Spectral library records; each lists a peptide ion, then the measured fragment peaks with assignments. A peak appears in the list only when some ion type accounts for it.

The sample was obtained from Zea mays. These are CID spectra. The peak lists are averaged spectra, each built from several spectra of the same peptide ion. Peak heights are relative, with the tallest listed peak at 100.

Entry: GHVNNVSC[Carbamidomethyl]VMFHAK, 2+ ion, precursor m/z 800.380
195.090/35.97 = b2
294.150/43.28 = b3
356.162/27.48 = int(FHA)
408.189/34.20 = b4
502.262/15.61 = y4
522.234/41.70 = b5
593.302/10.28 = a6
596.766/33.19 = y10^2
604.274/22.14 = b6-NH3
621.307/74.33 = b6
633.310/35.38 = y5
708.330/41.11 = b7
727.318/31.22 = b13^2
791.862/100.00 = precursor-NH3^2
868.368/22.73 = b8
892.405/14.43 = y7
939.427/19.57 = a9
967.447/17.98 = b9
979.429/41.91 = y8
1080.494/14.23 = b10-H2O
1098.454/9.88 = b10
1289.559/21.53 = y11-NH3
1306.595/33.99 = y11
Conf.: firm

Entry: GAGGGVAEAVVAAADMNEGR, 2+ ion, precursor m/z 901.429
371.185/14.84 = int(VAEA)
371.203/16.21 = a6
399.190/33.25 = b6
470.226/37.16 = b7
581.258/29.88 = b8-H2O
599.268/42.90 = b8
606.254/26.86 = y5
642.307/10.66 = a9
652.291/19.40 = b9-H2O
670.304/51.90 = b9
721.274/25.15 = y6
751.358/15.21 = b10-H2O
769.380/81.15 = b10
771.371/30.79 = y16-H2O^2
792.321/40.70 = y7
850.428/10.66 = b11-H2O
863.352/100.00 = y8
868.446/17.66 = b11
892.414/9.01 = precursor-H2O^2
934.391/92.09 = y9
939.470/11.66 = b12
1033.453/46.26 = y10
1132.538/21.31 = y11
1133.525/28.22 = y11+i
1203.566/13.29 = y12
1332.594/17.03 = y13
1403.655/21.86 = y14
Conf.: firm